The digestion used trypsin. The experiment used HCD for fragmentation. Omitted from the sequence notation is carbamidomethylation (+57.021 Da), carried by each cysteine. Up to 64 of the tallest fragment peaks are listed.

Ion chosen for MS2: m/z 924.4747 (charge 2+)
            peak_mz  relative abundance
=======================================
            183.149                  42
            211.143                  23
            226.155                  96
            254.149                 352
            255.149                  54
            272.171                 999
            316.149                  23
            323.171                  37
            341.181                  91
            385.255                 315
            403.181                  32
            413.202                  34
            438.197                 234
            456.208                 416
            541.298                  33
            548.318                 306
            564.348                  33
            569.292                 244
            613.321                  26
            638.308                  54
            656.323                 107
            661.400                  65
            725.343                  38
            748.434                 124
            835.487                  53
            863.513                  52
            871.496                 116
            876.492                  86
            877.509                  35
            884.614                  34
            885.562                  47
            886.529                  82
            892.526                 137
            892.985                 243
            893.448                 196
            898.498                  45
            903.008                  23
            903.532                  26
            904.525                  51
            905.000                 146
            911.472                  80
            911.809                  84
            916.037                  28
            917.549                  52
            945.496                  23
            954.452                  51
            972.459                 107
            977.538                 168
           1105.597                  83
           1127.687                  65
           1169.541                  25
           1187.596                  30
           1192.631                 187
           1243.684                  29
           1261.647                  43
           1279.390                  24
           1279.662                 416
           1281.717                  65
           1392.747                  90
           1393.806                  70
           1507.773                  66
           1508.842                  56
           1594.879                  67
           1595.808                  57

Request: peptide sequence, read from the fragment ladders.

Precursor record: m/z 924.4747 | charge 2+ | neutral mass 1846.935 Da.

y ladder as read from the C-terminus, with water plus a proton (19.018) as the base:
y2 272.171: +253.153 = maybe P + R; order not shown
y3 385.255: +113.084 = L/I
y4 548.318: +163.063 = Y
y5 661.400: +113.082 = L/I
y6 748.434: +87.034 = S
y7 876.492: +128.058 = Q
y8 977.538: +101.046 = T
y9 1105.597: +128.059 = Q
y10 1192.631: +87.034 = S
y11 1279.662: +87.031 = S
y12 1392.747: +113.085 = L/I
y13 1507.773: +115.026 = D
Delta mass, final y ion to intact peptide (MH+): 340.17 = a stretch of undetermined residues

Here is the b series, read from the N-terminus and starting from a proton (1.007):
b2 254.149: +253.142 = maybe P + R; order not shown
b3 341.181: +87.032 = S
b4 456.208: +115.027 = D
b5 569.292: +113.084 = L/I
b6 656.323: +87.031 = S
b ion 972.459: +316.136 = maybe C(+57.02) + R; order not shown

So far the sequence reads <253.142>SDLSSQTQSLYL<253.153>, with masses in place of the unread parts. Leu and Ile weigh the same, so both are written L.

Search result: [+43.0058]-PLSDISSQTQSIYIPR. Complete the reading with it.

The gap of 253.142 is [+43.0058]-PL, calculated 253.143.
The gap of 253.153 is PR, calculated 253.154.
Peptide mass: 1846.942 Da (calculated).

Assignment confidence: 99%
Fragment matches:
272.171 → y(2)
385.255 → y(3)
548.318 → y(4)
661.400 → y(5)
748.434 → y(6)
876.492 → y(7)
977.538 → y(8)
1105.597 → y(9)
1192.631 → y(10)
1279.662 → y(11)
1392.747 → y(12)
1507.773 → y(13)
254.149 → b(2)
341.181 → b(3)
456.208 → b(4)
569.292 → b(5)
656.323 → b(6)
972.459 → b(9)
1261.647 → y(11)-H2O
323.171 → b(3)-H2O
438.197 → b(4)-H2O
638.308 → b(6)-H2O
725.343 → b(7)-H2O
954.452 → b(9)-H2O
1169.541 → b(11)-H2O
226.155 → a(2)
541.298 → a(5)
183.149 → int(IP-CO)
211.143 → int(IP)
316.149 → int(LSD)
403.181 → int(SDIS)